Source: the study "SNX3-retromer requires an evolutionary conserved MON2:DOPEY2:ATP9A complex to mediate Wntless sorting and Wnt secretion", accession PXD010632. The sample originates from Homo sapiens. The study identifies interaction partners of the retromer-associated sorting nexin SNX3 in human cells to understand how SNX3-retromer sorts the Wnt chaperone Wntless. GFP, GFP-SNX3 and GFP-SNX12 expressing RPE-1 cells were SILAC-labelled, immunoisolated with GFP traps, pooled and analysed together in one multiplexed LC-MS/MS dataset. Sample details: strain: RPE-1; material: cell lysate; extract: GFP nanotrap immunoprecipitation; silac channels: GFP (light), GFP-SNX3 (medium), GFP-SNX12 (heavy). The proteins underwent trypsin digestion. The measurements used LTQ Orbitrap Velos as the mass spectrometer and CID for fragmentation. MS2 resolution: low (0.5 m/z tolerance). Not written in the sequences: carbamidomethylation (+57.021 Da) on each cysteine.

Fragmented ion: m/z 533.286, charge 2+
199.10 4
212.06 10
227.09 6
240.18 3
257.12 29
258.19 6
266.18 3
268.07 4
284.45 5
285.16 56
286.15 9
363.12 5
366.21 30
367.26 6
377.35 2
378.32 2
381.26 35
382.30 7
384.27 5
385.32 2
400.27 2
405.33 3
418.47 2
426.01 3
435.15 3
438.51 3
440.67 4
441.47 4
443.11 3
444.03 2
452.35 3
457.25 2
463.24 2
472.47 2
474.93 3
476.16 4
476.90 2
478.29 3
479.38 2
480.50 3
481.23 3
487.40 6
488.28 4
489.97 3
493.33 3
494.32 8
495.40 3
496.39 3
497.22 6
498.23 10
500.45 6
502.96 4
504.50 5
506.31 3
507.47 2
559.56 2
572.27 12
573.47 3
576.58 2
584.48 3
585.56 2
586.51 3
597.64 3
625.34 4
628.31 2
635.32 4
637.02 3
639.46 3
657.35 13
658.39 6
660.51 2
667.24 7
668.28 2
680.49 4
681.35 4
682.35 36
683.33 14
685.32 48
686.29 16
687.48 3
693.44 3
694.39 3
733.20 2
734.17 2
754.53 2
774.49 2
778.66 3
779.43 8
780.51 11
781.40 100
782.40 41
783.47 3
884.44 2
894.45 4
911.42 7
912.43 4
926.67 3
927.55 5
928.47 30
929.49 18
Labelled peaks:
381.26 y3 +PEK(+8)
494.32 y4 +L
625.34 y5 +M
682.35 y6 +G
781.40 y7 +V
928.47 y8 +F
285.16 b2 +HF
384.27 b3 +V
572.27 b5 +GM
685.32 b6 +L
266.18 y2-H2O
366.21 b3-H2O
212.06 b4-H2O²⁺
257.12 a2
657.35 a6
367.26 b3-H2O iso1
382.30 y3 iso1
495.40 y4 iso1
573.47 b5 iso1
683.33 y6 iso1
686.29 b6 iso1
929.49 y8 iso1
Potential peptides:
* HFVGMLPEK(+8) | 99%
PTMs: a heavy SILAC label on K9
Formula: C43[13C]6H76N10[15N]2O12S
Calculated mass: 1064.5568 Da
Explained intensity: 60%
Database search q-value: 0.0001
Source protein: Destrin (DSTN, P60981)
Location: 70-78
Residues the ladder does not order: P7-K9